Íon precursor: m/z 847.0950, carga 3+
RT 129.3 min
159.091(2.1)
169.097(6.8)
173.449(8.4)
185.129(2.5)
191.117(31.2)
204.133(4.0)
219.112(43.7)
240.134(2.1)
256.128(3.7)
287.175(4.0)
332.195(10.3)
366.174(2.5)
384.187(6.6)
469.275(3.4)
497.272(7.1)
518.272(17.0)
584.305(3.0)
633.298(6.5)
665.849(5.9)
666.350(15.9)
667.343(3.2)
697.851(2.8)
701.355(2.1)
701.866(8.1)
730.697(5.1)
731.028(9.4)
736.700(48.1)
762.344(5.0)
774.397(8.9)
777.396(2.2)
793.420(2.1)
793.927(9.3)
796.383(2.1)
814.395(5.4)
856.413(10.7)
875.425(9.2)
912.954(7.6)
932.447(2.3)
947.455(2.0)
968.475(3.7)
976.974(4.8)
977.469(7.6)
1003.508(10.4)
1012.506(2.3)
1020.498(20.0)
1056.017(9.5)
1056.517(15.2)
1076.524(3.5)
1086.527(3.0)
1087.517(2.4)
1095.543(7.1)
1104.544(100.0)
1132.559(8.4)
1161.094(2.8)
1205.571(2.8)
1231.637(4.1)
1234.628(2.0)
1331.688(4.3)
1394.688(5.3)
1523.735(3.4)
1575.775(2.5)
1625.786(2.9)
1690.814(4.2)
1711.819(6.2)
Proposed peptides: {"AFIPASQLSTEYVEKLEDWQGK": "secure, 99%"}
Chemical formula: C116H175N27O37; Calculated mass: 2538.2642 Da; Share of listed intensity explained: 78%; Bonds covered: 19 of 21; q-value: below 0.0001; Measured neutral mass: 2538.263 Da; Stretches of unproven order: S9-T10, G21-K22
Ion assignments:
204.133	y2
518.272	y4
633.298	y5
762.344	y6
875.425	y7
1003.508	y8
1132.559	y9
1231.637	y10
1394.688	y11
697.851	y11++
1523.735	y12
1711.819	y14
856.413	y14++
912.954	y15++
976.974	y16++
1020.498	y17++
1056.017	y18++
736.700	y19+++
1161.094	y20++
774.397	y20+++
1234.628	y21++
219.112	b2
332.195	b3
1104.544	b19++
968.475	y16-NH3++
1095.543	b19-H2O++
191.117	a2
169.097	int(PA)
256.128	int(PAS)
384.187	int(PASQ)
497.272	int(PASQL)
584.305	int(PASQLS)
159.091	Imm-W
977.469	y16++ iso1
1056.517	y18++ iso1

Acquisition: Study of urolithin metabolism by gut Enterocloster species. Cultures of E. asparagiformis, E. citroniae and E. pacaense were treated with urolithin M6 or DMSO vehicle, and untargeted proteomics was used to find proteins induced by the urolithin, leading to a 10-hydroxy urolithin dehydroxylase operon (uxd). Conditions of this sample: material: cell lysate; treatment: vehicle (DMSO); time: 4 h. Digestion protease: trypsin. Run on Orbitrap Fusion.